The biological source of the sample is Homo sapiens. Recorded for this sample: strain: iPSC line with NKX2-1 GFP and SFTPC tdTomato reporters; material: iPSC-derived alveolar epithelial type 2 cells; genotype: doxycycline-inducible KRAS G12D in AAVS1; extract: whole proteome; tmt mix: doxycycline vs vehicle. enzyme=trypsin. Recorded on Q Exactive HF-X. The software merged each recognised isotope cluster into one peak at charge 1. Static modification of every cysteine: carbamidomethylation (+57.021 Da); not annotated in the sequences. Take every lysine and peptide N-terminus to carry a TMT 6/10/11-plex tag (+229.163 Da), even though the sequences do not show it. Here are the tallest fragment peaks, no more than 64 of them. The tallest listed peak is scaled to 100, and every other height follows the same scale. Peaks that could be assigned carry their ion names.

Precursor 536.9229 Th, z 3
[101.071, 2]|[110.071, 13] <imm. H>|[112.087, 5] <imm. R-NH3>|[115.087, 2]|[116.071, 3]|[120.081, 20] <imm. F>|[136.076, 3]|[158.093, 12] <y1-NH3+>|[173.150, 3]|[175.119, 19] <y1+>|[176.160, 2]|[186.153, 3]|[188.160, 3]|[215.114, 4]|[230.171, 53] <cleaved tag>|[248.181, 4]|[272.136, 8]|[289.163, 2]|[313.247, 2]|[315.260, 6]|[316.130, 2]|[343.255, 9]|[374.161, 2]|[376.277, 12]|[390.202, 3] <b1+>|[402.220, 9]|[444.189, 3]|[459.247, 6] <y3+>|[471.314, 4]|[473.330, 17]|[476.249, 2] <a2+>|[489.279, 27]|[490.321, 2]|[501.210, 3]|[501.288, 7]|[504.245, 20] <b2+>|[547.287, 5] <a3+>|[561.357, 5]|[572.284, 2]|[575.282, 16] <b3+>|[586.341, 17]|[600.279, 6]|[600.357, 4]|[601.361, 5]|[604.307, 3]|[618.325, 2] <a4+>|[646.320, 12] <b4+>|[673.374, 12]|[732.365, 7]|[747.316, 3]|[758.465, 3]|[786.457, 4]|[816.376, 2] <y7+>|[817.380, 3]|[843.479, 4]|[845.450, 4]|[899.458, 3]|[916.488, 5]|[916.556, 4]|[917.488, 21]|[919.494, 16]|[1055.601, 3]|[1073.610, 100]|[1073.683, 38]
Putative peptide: CNAAFGANDFHR
Reliability: confident, 99%
Close rivals: none
Modified residues: only the fixed ones | Elemental formula: C66[13C]4H102N21[15N]O20S | Monoisotopic mass: 1607.7466 Da | Backbone bonds with an ion: 7 of 11 | From protein: E3 ubiquitin-protein ligase BRE1A (RNF20, Q5VTR2) | Residues: 960-971 | Order not shown by the fragments: G6-D9, F10-H11